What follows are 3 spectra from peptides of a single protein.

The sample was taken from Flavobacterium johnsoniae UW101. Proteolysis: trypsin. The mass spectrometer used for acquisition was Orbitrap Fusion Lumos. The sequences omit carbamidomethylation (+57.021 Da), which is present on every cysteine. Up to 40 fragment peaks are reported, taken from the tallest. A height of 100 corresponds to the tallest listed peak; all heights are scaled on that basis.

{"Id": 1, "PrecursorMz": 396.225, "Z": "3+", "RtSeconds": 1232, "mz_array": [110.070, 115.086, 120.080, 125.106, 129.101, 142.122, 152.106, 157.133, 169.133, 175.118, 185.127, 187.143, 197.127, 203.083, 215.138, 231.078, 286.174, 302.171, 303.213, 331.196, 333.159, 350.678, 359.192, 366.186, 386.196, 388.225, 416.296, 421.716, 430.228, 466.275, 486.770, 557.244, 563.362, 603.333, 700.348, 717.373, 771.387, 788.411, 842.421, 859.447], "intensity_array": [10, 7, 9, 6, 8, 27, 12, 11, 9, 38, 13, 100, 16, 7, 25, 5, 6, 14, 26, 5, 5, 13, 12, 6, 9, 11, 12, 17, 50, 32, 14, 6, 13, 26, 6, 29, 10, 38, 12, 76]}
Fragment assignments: imm(H) 110.070; int IA-CO 157.133; y1 175.118; int IA 185.127; a2 187.143; b2-H2O 197.127; b2 215.138; int TIA 286.174; y4 2+ 302.171; y2 303.213; y5-NH3 2+ 350.678; y5 2+ 359.192; y6-NH3 2+ 386.196; y7-NH3 2+ 421.716; y7 2+ 430.228; y3 466.275; y8 2+ 486.770; y4 603.333; y5-NH3 700.348; y5 717.373; y6-NH3 771.387; y6 788.411; y7-NH3 842.421; y7 859.447
Peptide candidates:
- LTIAANHYKR (near certain, 99%)

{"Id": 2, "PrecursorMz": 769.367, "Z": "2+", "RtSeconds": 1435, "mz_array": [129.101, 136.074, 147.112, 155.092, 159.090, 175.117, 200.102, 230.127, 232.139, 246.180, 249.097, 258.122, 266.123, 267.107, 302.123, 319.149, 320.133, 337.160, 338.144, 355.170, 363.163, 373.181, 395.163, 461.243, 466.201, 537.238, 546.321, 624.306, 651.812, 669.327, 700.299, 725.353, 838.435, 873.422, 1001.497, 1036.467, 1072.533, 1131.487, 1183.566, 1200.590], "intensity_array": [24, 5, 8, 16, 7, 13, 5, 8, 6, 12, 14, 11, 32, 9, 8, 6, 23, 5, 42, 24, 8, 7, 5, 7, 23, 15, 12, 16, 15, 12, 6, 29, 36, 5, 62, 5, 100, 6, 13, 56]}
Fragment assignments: imm(Y) 136.074; y1 175.117; int QA 200.102; int EH-H2O 249.097; int HQ 266.123; int EH 267.107; b3-H2O 320.133; int HQA 337.160; b3 338.144; int QAY 363.163; y3-NH3 373.181; int EHQ 395.163; y4 461.243; b4 466.201; b5 537.238; y5 624.306; y11 2+ 669.327; b6 700.299; y6 725.353; y7 838.435; y8 1001.497; y9 1072.533; y10-NH3 1183.566; y10 1200.590
Peptide candidates:
- AEHQAYLTYAQSR (near certain, 99%)

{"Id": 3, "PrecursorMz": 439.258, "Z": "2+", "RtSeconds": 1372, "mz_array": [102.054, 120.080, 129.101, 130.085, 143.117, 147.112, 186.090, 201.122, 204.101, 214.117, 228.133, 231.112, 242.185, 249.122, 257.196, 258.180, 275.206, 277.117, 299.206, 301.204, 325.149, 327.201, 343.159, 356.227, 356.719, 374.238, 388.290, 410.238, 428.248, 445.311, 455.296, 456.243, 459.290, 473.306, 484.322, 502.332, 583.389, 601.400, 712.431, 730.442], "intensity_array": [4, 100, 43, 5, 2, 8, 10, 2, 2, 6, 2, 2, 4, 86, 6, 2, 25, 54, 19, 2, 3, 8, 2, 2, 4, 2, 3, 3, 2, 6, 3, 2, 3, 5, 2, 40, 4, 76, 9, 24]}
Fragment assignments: imm(E) 102.054; imm(F) 120.080; y1-H2O 129.101; y1-NH3 130.085; y1 147.112; int VGG 214.117; int GGI 228.133; int IK 242.185; a2 249.122; y2-H2O 257.196; y2-NH3 258.180; y2 275.206; b2 277.117; int GIK 299.206; y6 2+ 301.204; int VGGI 327.201; int EVGG 343.159; int GGIK 356.227; y7-H2O 2+ 356.719; y3 388.290; y4 445.311; y5 502.332; y6 601.400; y7-H2O 712.431; y7 730.442
Peptide candidates:
- FEVGGIKK (near certain, 99%)

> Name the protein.
DNA 3'-5' helicase (Fjoh_2924, A5FFS5).

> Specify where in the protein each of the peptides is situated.
LTIAANHYKR (432-441), AEHQAYLTYAQSR (615-627), FEVGGIKK (759-766).

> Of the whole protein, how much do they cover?
Coverage 4% (31/778 residues).